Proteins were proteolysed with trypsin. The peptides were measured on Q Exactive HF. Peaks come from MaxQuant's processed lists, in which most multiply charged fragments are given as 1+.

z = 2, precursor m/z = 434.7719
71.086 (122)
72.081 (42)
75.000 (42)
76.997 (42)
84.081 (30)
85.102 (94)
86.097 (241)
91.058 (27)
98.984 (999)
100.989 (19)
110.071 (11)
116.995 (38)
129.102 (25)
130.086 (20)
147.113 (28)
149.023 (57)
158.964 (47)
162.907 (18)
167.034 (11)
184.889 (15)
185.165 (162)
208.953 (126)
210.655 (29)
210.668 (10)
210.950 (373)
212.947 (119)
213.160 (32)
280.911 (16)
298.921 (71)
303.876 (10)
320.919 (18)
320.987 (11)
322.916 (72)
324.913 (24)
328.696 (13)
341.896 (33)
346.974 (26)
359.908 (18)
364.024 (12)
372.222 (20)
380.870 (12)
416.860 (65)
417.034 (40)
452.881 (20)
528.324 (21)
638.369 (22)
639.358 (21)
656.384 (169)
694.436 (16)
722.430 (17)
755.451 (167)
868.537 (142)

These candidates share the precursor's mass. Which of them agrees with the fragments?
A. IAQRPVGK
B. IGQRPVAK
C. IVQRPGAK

Choice C (IVQRPGAK). In terms of matched b and y ions, the counts are 3 for A, 3 for B and 8 for C.

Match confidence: very strong
Peak assignments:
86.10	immonium L/I
656.38	y6
755.45	y7
185.17	a2
868.54	precursor
72.08	immonium V
213.16	b2
84.08	immonium K-17
147.11	y1
129.10	y1-18
528.32	y5
639.36	y6-17
372.22	y4
130.09	y1-17
722.43	b7
694.44	a7
328.70	y6^2